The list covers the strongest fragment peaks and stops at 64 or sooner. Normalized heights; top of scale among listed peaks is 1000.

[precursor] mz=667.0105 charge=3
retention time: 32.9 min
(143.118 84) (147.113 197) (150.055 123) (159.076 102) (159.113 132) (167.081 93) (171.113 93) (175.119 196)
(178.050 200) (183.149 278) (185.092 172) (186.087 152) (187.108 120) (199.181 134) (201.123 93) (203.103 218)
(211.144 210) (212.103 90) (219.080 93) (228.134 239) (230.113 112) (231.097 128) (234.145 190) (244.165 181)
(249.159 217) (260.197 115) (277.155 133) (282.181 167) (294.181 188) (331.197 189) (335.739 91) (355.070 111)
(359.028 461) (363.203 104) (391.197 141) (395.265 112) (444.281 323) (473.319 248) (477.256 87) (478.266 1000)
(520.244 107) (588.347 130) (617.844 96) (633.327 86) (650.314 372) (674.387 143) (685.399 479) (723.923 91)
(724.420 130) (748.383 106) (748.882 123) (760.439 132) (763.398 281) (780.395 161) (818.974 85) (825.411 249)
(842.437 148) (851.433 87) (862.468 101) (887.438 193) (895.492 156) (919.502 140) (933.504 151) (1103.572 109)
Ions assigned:
147.11 → y1+
244.17 → y2+
187.11 → y3++
520.24 → y4+
633.33 → y5+
780.40 → y6+
851.43 → y7+
862.47 → b8+
Possible identities:
1. KFTGEVSLTGQAFIM[+15.9949]EPK: 90%
Molecular formula: C90H143N21O28S
Calculated monoisotopic mass: 1998.0132 Da
Backbone bonds with an ion: 8 of 17
Species: Aliivibrio salmonicida
Precursor neutral mass: 1998.010 Da
Stretches of unproven order: K1-L8, T9-Q11

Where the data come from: Sample source (organism): Aliivibrio salmonicida LFI1238. The sample: strain: LFI1238; medium: minimal medium with 1% beta-chitin as sole carbon source; time: mid-exponential phase. The peptides result from digestion with trypsin. Spectra were acquired by HCD fragmentation; the instrument was Q Exactive.